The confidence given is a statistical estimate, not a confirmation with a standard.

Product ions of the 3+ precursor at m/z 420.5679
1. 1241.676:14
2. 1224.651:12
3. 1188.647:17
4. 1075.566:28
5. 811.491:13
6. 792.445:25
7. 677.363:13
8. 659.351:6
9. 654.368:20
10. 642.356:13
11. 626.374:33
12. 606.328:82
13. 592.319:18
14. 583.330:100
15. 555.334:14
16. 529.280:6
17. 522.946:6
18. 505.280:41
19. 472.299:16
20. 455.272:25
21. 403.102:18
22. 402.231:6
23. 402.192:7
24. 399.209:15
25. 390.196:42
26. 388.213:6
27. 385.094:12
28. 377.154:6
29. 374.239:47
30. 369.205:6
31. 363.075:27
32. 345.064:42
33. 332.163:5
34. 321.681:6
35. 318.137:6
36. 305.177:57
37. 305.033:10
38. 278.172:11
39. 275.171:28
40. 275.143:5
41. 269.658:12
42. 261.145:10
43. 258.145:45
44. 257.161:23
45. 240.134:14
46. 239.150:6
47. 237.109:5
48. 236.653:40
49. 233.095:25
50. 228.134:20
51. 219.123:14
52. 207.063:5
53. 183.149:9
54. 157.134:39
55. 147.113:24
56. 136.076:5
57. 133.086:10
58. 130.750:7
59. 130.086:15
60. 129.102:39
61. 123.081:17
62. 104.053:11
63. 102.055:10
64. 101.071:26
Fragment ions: y1 (147.113), y2 (275.171), y3 (374.239), y4 (505.280), y5 (606.328), y6 (677.363), y9 (1075.566), y10 (1188.647), b4 (455.272), b5 (583.330), b6 (654.368), y1-H2O (129.102), y1-NH3 (130.086), y2-H2O (257.161), y2-NH3 (258.145), y6-H2O (659.351), y9-H2O++ (529.280), b7-H2O++ (369.205), a2 (157.134), a5 (555.334), a6 (626.374), VQ internal (228.134), TM internal (233.095), TMV internal (332.163), RNQ internal (399.209), imm(Q) (101.071), imm(M) (104.053)
Interpretation: ALRNQATMVQK
How sure: 0.99
Molecular formula: C52H94N18O16S
Precursor mass error: +0.2 ppm
Measured neutral mass: 1258.682 Da
Residues the ladder does not order: R3-N4

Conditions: The sample was prepared from Homo sapiens. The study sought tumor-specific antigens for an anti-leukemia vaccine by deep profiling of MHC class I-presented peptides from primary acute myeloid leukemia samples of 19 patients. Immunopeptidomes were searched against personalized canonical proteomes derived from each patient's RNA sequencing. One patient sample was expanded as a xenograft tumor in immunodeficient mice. Recorded for this sample: material: leukemic blasts; clinical group: acute myeloid leukemia; extract: MHC class I peptides. There was no protease digestion in this experiment. The instrument was Q Exactive HF.